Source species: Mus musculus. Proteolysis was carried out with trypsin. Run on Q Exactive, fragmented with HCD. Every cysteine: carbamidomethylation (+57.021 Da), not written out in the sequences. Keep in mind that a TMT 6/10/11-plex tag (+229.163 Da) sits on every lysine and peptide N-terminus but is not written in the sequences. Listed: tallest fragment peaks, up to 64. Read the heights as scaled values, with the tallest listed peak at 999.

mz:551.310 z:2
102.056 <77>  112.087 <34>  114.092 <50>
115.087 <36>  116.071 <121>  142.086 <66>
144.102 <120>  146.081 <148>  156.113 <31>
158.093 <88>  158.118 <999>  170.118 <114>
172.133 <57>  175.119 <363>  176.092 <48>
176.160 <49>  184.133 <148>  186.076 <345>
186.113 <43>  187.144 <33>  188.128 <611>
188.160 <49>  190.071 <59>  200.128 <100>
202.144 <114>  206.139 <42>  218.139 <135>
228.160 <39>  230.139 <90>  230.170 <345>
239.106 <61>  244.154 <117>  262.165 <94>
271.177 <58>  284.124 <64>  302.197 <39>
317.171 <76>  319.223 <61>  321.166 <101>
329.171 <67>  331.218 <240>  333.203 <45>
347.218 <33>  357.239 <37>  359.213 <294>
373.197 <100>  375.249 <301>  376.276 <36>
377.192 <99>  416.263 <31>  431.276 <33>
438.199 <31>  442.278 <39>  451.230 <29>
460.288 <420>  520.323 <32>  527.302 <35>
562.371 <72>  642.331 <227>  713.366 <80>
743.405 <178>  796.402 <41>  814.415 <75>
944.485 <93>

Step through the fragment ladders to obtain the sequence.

A neutral mass of 1100.605 Da follows from the precursor at m/z 551.310 with charge 2+.

y ions read from the C-terminal end; the starting point is water plus a proton (19.018):
y1 175.119: +156.101 = R
y(n) 460.288: +285.169 = an unread stretch
y(n) 743.405: +283.117 = possibly P + W (order not shown)
Step from the final y ion to the whole peptide (MH+): 358.21 = E with the terminal +229.16

b ladder as read from the N-terminus, with a proton (1.007) as the base:
b1 359.213: +358.206 = E with the terminal +229.16
b3 527.302: +168.089 = possibly A + P (order not shown)
b4 642.331: +115.029 = D
b5 713.366: +71.035 = A
b6 814.415: +101.049 = T
Final b -> MH+ less water: 269.19 = possibly L/I + R (order not shown)

Given the precursor mass, the b ion at 814.415 and the y ion at 175.119 break bonds that are 113.09 apart: L/I

Together the steps give E[gap 168.089]DATLR, with each open stretch written as its mass. Mass does not tell L from I, so L stands for either.

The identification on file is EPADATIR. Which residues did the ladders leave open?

168.089: PA, 168.090 by calculation
Total: 1100.603 Da calculated, 1100.605 Da from the precursor.

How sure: 99%
Fragment ions: 102.056 (imm E) | 112.087 (imm R-NH3) | 158.093 (y1-NH3) | 175.119 (y1) | 230.170 (whole tag) | 271.177 (y2-NH3) | 284.124 (internal PAD) | 331.218 (a1) | 359.213 (b1) | 442.278 (y4-H2O) | 460.288 (y4) | 527.302 (b3) | 642.331 (b4) | 713.366 (b5) | 743.405 (y7) | 796.402 (b6-H2O) | 814.415 (b6)